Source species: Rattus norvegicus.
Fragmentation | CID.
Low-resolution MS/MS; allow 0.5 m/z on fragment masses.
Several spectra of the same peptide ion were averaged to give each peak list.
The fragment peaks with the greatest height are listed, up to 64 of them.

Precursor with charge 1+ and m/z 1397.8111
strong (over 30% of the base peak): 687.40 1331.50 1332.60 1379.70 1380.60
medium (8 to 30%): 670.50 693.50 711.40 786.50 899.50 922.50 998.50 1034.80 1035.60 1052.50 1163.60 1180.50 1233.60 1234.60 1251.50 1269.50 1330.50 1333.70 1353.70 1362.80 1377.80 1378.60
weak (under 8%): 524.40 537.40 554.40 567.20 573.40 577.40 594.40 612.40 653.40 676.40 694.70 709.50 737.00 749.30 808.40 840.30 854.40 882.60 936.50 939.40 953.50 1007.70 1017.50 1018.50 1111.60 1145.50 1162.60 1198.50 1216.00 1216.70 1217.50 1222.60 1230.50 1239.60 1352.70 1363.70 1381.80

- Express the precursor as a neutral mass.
  M = (m/z − 1.00728) × 1 = 1396.804 Da.

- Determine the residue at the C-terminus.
  Lysine (K)

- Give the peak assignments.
  687.40  y6
693.50  b7-H2O
711.40  b7
786.50  y7
899.50  y8
998.50  y9
1052.50  b10
1180.50  b11
1233.60  b12-H2O
1251.50  b12
1379.70  prec-H2O
1380.60  prec-NH3

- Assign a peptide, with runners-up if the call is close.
  TGQIVLVNNIQAK
Match probability: 99%

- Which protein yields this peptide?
  Dehydrogenase/reductase SDR family member 7C (Dhrs7c, D3ZGP9), residues 170 to 182.